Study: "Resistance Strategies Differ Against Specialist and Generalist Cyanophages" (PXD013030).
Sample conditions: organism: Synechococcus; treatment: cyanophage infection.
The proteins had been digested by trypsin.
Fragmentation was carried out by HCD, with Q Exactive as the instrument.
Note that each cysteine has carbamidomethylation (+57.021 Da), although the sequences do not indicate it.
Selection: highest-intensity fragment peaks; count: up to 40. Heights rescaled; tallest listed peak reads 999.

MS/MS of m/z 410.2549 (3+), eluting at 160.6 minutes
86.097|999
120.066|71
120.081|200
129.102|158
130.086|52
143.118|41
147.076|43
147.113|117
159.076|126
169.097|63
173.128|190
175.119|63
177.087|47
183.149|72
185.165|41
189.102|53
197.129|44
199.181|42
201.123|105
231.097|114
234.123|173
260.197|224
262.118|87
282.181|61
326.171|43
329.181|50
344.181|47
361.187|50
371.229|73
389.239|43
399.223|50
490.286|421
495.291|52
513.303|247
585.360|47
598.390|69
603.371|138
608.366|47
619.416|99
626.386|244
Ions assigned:
y(1)	147.113
y(2)	260.197
y(3)	389.239
y(4)	490.286
y(5)	603.371
b(5)	513.303
b(6)	626.386
y(1)-H2O	129.102
y(1)-NH3	130.086
y(3)-H2O	371.229
y(5)-H2O	585.360
b(5)-H2O	495.291
a(6)	598.390
TE internal	231.097
LTE-H2O internal	326.171
LTE internal	344.181
LGDL internal	399.223
immonium L/I	86.097
What it could be:
- KVLGDLLTELK - confident, 99%
Modified residues: none
Formula: C56H101N13O17
Error: -0.8 ppm
Intensity explained: 64%
Cleavages seen: 6 of 10
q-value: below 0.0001
Neutral mass: 1227.743 Da